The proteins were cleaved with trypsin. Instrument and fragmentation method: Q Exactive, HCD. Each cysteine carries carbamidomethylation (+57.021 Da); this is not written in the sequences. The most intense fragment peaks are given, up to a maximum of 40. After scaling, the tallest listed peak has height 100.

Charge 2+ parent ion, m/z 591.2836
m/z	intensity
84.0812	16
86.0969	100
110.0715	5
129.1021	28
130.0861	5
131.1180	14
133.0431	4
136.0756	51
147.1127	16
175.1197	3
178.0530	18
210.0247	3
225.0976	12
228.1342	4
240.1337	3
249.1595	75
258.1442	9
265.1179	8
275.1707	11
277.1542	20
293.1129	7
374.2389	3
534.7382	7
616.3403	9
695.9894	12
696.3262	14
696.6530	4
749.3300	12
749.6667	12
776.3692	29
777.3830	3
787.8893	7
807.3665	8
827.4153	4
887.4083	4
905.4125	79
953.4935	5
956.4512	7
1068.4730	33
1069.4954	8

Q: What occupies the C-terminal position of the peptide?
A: K = lysine.

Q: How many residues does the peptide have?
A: The peptide has 9 residues.

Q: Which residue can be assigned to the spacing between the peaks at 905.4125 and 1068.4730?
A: The spacing of 163.0605 matches tyrosine (Y), whose residue mass is 163.0633.

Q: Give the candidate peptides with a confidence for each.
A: IYECNQVQK
P(correct): 99%

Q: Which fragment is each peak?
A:
147.1127 → y1
275.1707 → y2
374.2389 → y3
616.3403 → y5
776.3692 → y6
905.4125 → y7
1068.4730 → y8
534.7382 → y8^2
277.1542 → b2
129.1021 → y1-H2O
130.0861 → y1-NH3
258.1442 → y2-NH3
887.4083 → y7-H2O
249.1595 → a2
228.1342 → int(QV)
265.1179 → int(YE-CO)
293.1129 → int(YE)
84.0812 → Imm-K-NH3
86.0969 → Imm-L/I
133.0431 → Imm-C(cam)
136.0756 → Imm-Y

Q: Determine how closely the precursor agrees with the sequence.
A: The mass error is -1.7 ppm, as the calculated m/z is 591.2846.

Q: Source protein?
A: Zinc finger protein 766 (ZNF766, Q5HY98), residues 130 to 138.